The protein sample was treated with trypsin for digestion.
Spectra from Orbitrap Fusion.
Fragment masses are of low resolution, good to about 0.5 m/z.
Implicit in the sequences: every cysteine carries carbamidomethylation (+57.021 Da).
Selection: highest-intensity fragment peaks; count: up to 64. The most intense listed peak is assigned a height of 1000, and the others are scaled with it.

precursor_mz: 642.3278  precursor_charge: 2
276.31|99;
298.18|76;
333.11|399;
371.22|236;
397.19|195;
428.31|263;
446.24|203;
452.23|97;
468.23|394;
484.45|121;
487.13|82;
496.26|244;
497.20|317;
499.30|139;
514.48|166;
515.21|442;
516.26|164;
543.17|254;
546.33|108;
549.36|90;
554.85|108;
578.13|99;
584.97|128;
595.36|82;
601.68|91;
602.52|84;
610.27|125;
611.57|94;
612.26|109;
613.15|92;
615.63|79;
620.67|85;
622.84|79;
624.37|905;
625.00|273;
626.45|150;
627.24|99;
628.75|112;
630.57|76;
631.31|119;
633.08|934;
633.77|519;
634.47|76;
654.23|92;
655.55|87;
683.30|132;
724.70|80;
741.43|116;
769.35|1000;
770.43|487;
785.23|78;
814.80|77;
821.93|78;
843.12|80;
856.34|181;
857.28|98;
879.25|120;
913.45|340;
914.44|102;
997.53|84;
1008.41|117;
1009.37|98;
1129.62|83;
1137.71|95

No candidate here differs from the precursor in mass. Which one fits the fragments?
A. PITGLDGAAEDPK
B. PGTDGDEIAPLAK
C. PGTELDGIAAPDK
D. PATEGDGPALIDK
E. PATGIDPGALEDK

Option B. Count the b and y ions that match: 4 for A, 12 for B, 4 for C, 2 for D and 2 for E.

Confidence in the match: 0.99
Ion assignments:
* 371.22 = b4 or y7^2+
* 428.31 = y4
* 499.30 = y5
* 515.21 = y10^2+ or a6
* 543.17 = b6
* 595.36 = y6-NH3
* 612.26 = y6
* 633.08 = precursor-H2O^2+
* 654.23 = b7-H2O
* 741.43 = y7
* 785.23 = b8
* 856.34 = b9
* 857.28 = b9 isotope
* 913.45 = y9
* 914.44 = y9 isotope
* 1129.62 = y11